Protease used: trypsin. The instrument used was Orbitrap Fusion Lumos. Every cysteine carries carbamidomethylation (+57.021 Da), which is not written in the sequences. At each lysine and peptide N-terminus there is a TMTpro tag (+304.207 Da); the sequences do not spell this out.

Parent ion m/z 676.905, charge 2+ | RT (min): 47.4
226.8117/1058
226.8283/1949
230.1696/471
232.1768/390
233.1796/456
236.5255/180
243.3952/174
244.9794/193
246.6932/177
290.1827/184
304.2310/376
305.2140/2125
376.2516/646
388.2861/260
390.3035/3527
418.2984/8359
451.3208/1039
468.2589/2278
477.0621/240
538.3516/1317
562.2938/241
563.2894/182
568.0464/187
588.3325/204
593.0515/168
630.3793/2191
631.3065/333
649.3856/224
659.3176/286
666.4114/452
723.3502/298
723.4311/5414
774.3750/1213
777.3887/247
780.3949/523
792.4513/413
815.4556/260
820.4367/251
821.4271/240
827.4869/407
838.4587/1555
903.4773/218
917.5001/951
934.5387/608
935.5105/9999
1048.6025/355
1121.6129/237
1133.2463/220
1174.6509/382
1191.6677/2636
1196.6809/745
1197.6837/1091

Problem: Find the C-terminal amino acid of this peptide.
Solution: Lysine (K)

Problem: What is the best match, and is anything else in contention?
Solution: LPN[+0.9840]GQSK, 99%

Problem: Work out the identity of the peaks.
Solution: 305.2140 -> cleaved tag, 390.3035 -> a1, 418.2984 -> b1, 451.3208 -> y1, 468.2589 -> y6^2+, 538.3516 -> y2, 630.3793 -> b3, 649.3856 -> y3-NH3, 666.4114 -> y3, 723.4311 -> y4, 815.4556 -> b5, 821.4271 -> y5-NH3, 838.4587 -> y5, 917.5001 -> y6-H2O, 935.5105 -> y6

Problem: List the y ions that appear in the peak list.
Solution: y1, y2, y3, y4, y5 and y6.

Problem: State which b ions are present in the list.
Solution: b1, b3 and b5.